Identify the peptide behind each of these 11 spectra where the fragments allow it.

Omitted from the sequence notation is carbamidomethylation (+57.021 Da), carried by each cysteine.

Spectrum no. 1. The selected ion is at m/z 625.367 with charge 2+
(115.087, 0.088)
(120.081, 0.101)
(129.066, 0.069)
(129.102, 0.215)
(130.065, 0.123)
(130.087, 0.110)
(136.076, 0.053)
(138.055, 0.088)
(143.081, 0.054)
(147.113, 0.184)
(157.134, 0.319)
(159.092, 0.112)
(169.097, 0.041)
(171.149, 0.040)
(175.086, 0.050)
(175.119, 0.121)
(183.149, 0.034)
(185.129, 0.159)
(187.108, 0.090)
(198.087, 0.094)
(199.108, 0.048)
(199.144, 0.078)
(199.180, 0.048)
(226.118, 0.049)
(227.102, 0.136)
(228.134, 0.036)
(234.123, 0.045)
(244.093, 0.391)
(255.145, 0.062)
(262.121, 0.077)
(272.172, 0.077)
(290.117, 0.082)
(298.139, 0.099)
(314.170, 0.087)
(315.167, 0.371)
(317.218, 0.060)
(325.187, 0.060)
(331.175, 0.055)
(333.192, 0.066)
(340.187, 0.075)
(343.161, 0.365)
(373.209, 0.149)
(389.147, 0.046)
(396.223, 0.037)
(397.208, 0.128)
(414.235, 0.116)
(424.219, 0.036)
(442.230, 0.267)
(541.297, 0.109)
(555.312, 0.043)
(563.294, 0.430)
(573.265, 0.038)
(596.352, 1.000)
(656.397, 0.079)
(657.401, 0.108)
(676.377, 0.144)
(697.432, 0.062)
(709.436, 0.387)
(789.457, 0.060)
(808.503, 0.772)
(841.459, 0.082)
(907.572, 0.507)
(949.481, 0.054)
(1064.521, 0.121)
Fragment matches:
175.119 y1 +R
272.172 y2 +P
596.352 y6
709.436 y7 +I
808.503 y8 +V
907.572 y9 +V
129.066 b2 +GA
244.093 b3 +D
343.161 b4 +V
442.230 b5 +V
541.297 b6 +V
255.145 y2-NH3
424.219 b5-H2O
315.167 a4
414.235 a5
169.097 PA internal
171.149 VV-CO internal
199.144 VV internal
226.118 PAG internal
228.134 AGV internal
314.170 DVV internal
325.187 PAGV internal
Candidates, best first:
1. GADVVVIPAGVPR (prob. 0.99)
Modifications: none | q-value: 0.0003 | Source protein: malate dehydrogenase (BRADI_3g37140v3, I1I7H2)

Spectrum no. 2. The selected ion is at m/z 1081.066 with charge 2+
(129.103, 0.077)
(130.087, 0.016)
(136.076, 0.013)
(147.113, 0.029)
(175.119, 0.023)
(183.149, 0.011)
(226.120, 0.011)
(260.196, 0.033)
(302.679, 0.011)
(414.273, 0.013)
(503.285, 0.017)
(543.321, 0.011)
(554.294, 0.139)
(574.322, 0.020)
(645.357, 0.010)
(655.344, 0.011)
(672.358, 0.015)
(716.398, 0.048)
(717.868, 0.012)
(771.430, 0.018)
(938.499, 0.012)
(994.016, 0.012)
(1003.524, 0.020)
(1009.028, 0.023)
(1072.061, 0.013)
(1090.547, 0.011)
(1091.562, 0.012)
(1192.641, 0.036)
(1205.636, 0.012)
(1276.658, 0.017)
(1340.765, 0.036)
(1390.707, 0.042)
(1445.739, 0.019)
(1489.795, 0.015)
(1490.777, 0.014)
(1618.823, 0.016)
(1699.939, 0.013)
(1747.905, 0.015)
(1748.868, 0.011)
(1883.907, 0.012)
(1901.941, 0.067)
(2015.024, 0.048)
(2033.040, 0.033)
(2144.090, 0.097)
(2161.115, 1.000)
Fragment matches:
147.113 y1 +K
260.196 y2 +L
503.285 y4 +NE
574.322 y5 +A
645.357 y6 +A
716.398 y7 +A
1205.636 y11
1276.658 y12 +A
1390.707 y13 +N
1489.795 y14 +V
1618.823 y15 +E
2033.040 y19
414.273 b4
543.321 b5 +E
672.358 b6 +E
771.430 b7 +V
1445.739 b13
1901.941 b18
2015.024 b19 +L
129.103 y1-H2O
130.087 y1-NH3
938.499 b9-H2O
1883.907 b18-H2O
1072.061 p-H2O^2
Candidates, best first:
1. KTLAEEVNAAFRDAAANELK (prob. 0.99)
Modifications: none | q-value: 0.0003 | Source protein: Glyceraldehyde-3-phosphate dehydrogenase (LOC100846055, A0A0Q3GPX9)

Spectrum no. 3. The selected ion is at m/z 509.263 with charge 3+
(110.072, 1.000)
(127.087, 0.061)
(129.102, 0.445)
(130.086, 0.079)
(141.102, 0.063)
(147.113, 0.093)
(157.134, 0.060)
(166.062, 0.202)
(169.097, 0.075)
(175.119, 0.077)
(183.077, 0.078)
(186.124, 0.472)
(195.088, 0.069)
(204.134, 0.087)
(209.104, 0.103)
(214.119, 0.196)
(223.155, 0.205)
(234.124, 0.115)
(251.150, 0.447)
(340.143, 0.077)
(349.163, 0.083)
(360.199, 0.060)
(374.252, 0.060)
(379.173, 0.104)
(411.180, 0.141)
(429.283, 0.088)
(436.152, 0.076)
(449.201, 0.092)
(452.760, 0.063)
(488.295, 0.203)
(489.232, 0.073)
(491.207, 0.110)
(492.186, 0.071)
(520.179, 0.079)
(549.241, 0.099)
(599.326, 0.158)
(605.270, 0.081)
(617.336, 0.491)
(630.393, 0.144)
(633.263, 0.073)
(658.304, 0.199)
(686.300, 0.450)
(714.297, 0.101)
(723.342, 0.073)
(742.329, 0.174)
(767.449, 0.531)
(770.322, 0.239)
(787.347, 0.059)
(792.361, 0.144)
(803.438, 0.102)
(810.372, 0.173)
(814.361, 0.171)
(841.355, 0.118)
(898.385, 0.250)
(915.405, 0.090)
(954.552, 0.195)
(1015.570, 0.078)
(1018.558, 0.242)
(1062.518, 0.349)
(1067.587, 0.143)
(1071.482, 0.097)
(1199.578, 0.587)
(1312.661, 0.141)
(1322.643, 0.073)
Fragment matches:
147.113 y1 +K
374.252 y3 +AR
488.295 y4 +N
617.336 y5 +E
803.438 y7 +SV
1062.518 y10 +GSD
1199.578 y11 +H
1312.661 y12 +I
214.119 b2 +NV
723.342 b7
810.372 b8 +S
129.102 y1-H2O
130.086 y1-NH3
599.326 y5-H2O
792.361 b8-H2O
186.124 a2
110.072 immonium H
Candidates, best first:
1. NVIHGSDSVENARK (prob. 0.99)
Modifications: none | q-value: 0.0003 | Source protein: Nucleoside diphosphate kinase (NDPK2, I1I679)

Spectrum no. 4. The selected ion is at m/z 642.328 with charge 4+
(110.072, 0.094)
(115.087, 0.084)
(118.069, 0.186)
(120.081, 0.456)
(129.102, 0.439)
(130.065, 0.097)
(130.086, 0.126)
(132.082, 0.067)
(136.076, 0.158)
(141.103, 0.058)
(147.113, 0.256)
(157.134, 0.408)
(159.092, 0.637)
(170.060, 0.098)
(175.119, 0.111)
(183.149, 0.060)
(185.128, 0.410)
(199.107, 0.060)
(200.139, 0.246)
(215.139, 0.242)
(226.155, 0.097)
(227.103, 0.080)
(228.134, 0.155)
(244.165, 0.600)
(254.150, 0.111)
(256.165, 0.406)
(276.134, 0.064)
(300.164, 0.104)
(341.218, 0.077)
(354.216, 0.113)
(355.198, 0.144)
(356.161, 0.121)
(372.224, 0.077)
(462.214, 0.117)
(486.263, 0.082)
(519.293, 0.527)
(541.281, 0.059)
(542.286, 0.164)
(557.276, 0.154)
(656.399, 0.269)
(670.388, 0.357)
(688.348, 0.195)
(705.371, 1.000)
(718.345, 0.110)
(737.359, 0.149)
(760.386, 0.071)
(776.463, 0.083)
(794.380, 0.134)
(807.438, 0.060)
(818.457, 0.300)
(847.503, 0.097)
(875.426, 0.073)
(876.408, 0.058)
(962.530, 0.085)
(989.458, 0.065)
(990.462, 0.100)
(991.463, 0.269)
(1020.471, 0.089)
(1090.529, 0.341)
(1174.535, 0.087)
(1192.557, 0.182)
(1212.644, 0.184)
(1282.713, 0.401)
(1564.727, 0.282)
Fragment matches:
147.113 y1 +K
244.165 y2 +P
372.224 y3 +Q
519.293 y4 +F
705.371 y5 +W
818.457 y6 +L
557.276 y20^4
228.134 b2 +NI
341.218 b3 +I
737.359 b7
794.380 b8 +G
1020.471 b10 +PE
1192.557 b12 +TA
718.345 b14^2 +KD
1564.727 b15 +E
129.102 y1-H2O
130.086 y1-NH3
226.155 y2-H2O
354.216 y3-H2O
355.198 y3-NH3
688.348 y5-NH3
200.139 a2
157.134 IA-CO internal
185.128 IA internal
199.107 PE-CO internal
227.103 PE internal
276.134 FQ internal
462.214 WFQ internal
110.072 immonium H
120.081 immonium F
159.092 immonium W
Candidates, best first:
1. NIIHGSDGPETAKDEIALWFQPK (prob. 0.99)
Modifications: none | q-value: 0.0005 | Source protein: Nucleoside diphosphate kinase (NDPK4, V9NBF1)

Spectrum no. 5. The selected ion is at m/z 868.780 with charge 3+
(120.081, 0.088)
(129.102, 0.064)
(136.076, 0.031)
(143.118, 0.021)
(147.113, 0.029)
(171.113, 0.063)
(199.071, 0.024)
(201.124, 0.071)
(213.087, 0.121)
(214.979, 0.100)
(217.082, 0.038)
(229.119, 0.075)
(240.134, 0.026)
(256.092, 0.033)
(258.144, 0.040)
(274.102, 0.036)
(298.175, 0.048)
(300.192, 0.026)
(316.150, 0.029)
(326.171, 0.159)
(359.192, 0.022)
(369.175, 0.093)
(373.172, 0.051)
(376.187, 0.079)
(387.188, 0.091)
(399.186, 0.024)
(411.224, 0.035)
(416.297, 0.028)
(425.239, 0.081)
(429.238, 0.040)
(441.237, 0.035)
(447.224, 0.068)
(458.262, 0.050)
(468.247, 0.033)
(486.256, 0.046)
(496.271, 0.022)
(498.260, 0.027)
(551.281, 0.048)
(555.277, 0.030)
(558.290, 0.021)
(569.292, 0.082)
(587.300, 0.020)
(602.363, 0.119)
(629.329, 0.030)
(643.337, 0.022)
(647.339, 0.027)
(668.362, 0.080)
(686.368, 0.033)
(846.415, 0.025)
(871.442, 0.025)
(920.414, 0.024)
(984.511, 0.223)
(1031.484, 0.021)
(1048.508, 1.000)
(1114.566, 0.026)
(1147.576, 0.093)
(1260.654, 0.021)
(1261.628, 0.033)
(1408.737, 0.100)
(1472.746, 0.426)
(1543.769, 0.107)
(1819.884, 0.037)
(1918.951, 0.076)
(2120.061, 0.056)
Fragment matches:
147.113 y1 +K
416.297 y3 +IR
602.363 y5 +GE
359.192 y6^2 +D
1048.508 y9 +PSM[Oxidation]
1147.576 y10 +V
1260.654 y11 +I
1472.746 y13 +PD
1543.769 y14 +A
1819.884 y16 +EF
1918.951 y17 +V
171.113 b2 +LG
258.144 b3 +S
387.188 b4 +E
486.256 b5 +V
587.300 b6 +T
686.368 b7 +V
129.102 y1-H2O
846.415 y7-H2O
984.511 y9-CH4SO
1031.484 y9-NH3
1408.737 y13-CH4SO
240.134 b3-H2O
369.175 b4-H2O
468.247 b5-H2O
569.292 b6-H2O
668.362 b7-H2O
1114.566 b11-H2O
143.118 a2
458.262 a5
199.071 SE-H2O internal
201.124 VT internal
213.087 PD internal
217.082 SE internal
229.119 EV internal
256.092 GSE-H2O internal
274.102 GSE internal
300.192 VTV internal
316.150 SEV internal
326.171 PDI internal
373.172 GSEV internal
376.187 VEF internal
425.239 PDIV internal
447.224 VEFA internal
120.081 immonium F
Candidates, best first:
1. LGSEVTVVEFAPDIVPSM[Oxidation]DGEIRK (prob. 0.99)
Modifications: oxidation on M18 | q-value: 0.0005

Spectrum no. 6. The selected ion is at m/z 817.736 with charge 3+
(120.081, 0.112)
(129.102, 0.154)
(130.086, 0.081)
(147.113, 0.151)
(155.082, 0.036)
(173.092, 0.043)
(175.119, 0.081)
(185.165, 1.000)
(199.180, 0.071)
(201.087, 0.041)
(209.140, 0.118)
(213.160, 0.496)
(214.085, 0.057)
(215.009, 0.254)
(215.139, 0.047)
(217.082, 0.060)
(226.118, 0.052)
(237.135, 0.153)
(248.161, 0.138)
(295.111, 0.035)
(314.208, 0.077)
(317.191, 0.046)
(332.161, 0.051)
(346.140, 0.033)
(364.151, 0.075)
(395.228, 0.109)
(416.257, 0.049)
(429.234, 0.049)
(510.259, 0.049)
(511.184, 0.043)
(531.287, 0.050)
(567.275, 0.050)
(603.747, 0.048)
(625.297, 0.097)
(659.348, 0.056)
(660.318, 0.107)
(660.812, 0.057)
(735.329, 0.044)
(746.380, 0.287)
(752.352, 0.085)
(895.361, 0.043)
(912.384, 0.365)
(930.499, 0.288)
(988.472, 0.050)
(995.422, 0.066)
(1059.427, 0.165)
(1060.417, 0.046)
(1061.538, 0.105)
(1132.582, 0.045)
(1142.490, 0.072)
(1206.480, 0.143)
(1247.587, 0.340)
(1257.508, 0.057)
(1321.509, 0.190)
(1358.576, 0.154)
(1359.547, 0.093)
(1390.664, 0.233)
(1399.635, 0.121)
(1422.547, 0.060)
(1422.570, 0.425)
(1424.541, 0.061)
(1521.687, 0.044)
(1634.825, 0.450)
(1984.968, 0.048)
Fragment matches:
175.119 y1 +R
317.191 y3 +AA
416.257 y4 +V
531.287 y5 +D
659.348 y6 +Q
746.380 y7 +S
930.499 y9 +LA
1061.538 y10 +M
1132.582 y11 +A
988.472 b9
660.318 b12^2 +PYA
1390.664 b13 +A
1521.687 b14 +M
752.352 b14-H2O^2
Candidates, best first:
1. VKADRDESSPYAAMLASQDVAAR (prob. 0.90)
Modifications: none | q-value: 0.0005

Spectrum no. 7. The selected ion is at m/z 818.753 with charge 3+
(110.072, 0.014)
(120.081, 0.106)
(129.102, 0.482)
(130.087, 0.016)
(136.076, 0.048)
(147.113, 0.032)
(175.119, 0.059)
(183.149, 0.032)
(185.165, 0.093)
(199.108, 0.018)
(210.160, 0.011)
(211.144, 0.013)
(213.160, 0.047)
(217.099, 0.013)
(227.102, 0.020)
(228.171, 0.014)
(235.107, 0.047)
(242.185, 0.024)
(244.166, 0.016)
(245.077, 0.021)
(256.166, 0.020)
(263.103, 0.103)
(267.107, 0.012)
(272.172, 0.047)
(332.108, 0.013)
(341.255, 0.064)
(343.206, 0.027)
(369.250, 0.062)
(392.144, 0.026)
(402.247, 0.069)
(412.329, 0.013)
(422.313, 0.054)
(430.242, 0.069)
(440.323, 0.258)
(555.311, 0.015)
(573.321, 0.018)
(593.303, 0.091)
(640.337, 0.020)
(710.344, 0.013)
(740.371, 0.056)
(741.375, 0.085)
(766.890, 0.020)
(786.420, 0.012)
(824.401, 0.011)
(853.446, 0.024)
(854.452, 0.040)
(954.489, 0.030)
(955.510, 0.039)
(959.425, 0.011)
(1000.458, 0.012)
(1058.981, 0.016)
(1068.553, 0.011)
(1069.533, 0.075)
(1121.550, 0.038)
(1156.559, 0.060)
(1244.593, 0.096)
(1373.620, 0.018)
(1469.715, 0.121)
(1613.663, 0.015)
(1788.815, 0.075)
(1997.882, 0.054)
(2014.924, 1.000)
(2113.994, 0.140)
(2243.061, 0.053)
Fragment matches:
175.119 y1 +R
402.247 y3 +IN
1469.715 y11
1788.815 y14 +GFD
2014.924 y16 +PE
2113.994 y17 +V
1121.550 y18^2 +K
213.160 b2 +VI
341.255 b3 +K
440.323 b4 +V
1997.882 y16-NH3
422.313 b4-H2O
185.165 a2
412.329 a4
199.108 PE-CO internal
227.102 PE internal
228.171 KV internal
235.107 FD-CO internal
242.185 IK internal
263.103 FD internal
120.081 immonium F
136.076 immonium Y
Candidates, best first:
1. VIKVPEGFDYELYNRNDINR (prob. 0.90)
Modifications: none | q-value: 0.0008 | Source protein: UDP-arabinopyranose mutase (LOC100838265, I1GQE9)

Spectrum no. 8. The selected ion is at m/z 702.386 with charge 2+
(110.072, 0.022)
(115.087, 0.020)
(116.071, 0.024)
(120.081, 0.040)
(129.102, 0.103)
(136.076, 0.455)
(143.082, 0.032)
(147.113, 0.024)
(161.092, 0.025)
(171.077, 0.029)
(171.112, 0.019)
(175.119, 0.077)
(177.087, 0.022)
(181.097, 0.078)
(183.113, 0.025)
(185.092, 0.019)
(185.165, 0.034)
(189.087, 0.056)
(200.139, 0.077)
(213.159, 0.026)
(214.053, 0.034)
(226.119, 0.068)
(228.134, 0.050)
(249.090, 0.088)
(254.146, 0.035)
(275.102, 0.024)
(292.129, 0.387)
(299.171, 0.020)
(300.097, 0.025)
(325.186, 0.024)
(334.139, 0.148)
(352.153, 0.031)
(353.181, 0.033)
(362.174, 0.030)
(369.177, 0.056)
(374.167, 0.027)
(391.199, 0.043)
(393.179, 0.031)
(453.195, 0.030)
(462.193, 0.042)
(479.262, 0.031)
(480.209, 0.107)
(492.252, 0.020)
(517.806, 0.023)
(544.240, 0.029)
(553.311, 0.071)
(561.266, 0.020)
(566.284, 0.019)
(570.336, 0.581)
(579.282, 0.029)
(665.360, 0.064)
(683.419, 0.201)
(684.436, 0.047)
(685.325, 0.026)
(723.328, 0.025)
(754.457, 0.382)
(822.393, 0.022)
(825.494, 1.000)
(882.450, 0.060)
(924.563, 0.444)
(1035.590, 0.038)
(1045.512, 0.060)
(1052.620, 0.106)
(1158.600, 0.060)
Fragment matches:
175.119 y1 +R
570.336 y5
683.419 y6 +L
754.457 y7 +A
825.494 y8 +A
924.563 y9 +V
1052.620 y10 +Q
189.087 b2 +ST
352.153 b3 +Y
480.209 b4 +Q
579.282 b5 +V
553.311 y5-NH3
1035.590 y10-NH3
171.077 b2-H2O
334.139 b3-H2O
561.266 b5-H2O
161.092 a2
115.087 AA-CO internal
143.082 AA internal
171.112 VA internal
200.139 QV-CO internal
228.134 QV internal
292.129 YQ internal
299.171 QVA internal
325.186 PLN internal
391.199 YQV internal
393.179 TYQ internal
136.076 immonium Y
Candidates, best first:
1. STYQVAALPLNAR (prob. 0.99)
Modifications: none | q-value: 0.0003 | Source protein: Uncharacterized protein (LOC100823741, A0A2K2DL59)

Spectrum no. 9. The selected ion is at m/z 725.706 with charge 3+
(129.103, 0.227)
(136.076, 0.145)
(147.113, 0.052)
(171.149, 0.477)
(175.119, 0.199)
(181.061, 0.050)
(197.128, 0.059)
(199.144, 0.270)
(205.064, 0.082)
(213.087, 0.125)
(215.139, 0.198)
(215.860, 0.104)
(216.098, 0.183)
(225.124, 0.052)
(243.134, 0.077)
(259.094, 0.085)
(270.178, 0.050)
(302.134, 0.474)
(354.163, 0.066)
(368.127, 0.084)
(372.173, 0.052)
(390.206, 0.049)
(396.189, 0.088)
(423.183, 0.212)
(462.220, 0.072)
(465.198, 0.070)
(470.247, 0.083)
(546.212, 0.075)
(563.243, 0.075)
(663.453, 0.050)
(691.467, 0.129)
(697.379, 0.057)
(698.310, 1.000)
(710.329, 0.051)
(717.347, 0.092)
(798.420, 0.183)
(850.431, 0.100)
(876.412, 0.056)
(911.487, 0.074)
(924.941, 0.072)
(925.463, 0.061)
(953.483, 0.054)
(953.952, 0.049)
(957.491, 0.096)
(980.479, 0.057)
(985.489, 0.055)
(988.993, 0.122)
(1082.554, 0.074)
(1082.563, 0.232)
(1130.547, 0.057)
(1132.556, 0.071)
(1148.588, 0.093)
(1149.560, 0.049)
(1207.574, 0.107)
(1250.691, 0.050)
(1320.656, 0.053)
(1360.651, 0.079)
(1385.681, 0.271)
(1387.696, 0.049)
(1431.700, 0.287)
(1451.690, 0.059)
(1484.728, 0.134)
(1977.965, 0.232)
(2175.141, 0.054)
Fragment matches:
147.113 y1 +K
462.220 y4 +GEE
988.993 y18^2
199.144 b2 +VV
129.103 y1-H2O
980.479 y18-NH3^2
171.149 a2
136.076 immonium Y
Candidates, best first:
1. VVAGPGDKPM[Oxidation]INVQYKGEEK (prob. 0.60)
2. none of these (prob. 0.40)

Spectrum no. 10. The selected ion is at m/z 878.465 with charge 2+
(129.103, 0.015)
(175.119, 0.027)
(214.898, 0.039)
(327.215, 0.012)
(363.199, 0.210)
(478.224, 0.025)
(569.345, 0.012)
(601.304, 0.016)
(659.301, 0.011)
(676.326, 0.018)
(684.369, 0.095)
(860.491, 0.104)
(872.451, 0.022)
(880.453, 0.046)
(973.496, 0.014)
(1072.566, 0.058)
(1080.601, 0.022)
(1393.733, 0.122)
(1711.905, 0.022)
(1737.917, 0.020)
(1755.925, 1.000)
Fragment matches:
175.119 y1 +R
363.199 y3 +ST
478.224 y4 +D
676.326 y6 +PT
872.451 y8 +PV
973.496 y9 +T
1072.566 y10 +V
327.215 b3 +IGR
569.345 b5 +IE
684.369 b6 +D
1080.601 b10
1393.733 b13 +PTD
659.301 y6-NH3
1755.925 p
Candidates, best first:
1. IGRIEDVTPVPTDSTR (prob. 0.99)
Modifications: none | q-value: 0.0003

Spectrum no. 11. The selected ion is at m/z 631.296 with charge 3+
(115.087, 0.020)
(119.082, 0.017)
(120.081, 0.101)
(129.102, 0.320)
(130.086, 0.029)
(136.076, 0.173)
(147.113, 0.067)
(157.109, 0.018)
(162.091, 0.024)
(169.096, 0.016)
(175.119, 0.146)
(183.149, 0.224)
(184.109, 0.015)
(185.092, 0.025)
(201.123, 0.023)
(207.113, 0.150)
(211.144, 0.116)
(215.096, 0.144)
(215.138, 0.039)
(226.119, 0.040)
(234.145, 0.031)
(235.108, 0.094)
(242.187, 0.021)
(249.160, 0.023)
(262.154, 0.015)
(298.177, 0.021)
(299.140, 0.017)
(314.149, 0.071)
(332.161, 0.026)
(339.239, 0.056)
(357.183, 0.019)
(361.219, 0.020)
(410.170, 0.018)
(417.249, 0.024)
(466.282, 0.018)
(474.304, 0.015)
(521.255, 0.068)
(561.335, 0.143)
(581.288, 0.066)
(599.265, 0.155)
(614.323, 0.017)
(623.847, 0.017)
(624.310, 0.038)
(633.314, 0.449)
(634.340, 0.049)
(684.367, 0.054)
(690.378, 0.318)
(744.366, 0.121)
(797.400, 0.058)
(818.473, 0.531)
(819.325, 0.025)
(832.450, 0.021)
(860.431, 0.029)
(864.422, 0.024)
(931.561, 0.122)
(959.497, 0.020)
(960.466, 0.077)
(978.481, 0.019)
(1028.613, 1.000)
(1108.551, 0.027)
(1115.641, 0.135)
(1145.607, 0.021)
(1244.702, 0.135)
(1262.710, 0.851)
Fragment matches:
147.113 y1 +K
234.145 y2 +S
521.255 y5 +TGE
634.340 y6 +I
797.400 y7 +Y
960.466 y8 +Y
819.325 b7
410.170 b7^2
129.102 y1-H2O
130.086 y1-NH3
864.422 y15-NH3^2
136.076 immonium Y
Candidates, best first:
1. M[Oxidation]KEGQNDIYYITGESK (prob. 0.90)
Modifications: oxidation on M1 | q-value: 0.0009

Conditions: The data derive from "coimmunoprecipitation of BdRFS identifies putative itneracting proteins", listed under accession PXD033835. The material is from Brachypodium distachyon. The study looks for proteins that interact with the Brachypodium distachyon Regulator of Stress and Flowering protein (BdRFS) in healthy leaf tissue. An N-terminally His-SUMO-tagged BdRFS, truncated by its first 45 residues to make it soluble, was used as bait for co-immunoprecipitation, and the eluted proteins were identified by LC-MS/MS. Enzymatic digestion was performed using trypsin. The data come from Q Exactive HF. Processing: isotope clusters collapsed and converted to charge 1; other peaks left as measured.